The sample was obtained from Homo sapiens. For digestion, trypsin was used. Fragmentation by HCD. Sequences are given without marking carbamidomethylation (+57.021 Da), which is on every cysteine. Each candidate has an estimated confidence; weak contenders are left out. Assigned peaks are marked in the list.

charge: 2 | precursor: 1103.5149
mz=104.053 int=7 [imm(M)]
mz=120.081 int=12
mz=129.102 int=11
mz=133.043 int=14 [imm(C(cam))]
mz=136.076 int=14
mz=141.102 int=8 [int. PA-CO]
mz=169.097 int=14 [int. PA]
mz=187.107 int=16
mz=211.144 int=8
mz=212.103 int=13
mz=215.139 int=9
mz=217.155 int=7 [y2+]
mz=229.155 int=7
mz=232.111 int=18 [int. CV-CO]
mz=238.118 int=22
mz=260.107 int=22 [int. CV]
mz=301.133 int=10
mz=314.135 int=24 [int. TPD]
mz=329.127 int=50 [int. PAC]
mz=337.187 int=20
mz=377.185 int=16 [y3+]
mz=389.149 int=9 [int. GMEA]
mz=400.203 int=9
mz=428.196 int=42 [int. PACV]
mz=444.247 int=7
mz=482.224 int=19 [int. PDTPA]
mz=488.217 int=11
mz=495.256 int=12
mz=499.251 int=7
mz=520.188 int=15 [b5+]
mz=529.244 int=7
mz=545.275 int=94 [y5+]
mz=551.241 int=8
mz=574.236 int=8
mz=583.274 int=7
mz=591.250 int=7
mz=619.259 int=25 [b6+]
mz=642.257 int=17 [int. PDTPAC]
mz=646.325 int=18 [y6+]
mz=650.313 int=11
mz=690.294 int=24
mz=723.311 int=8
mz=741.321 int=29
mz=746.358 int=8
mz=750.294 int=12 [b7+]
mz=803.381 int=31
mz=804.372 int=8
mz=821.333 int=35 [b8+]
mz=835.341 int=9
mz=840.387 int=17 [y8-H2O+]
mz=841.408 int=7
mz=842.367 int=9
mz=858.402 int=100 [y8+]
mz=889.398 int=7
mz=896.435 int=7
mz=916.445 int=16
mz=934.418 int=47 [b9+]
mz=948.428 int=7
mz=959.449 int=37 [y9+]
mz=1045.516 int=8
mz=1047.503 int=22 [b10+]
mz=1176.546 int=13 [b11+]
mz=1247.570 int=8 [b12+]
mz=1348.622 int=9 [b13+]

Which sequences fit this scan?
MGMEAVMALLEATPDTPACVV
Est. probability: 99%

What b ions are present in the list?
b5, b6, b7, b8, b9, b10, b11, b12 and b13.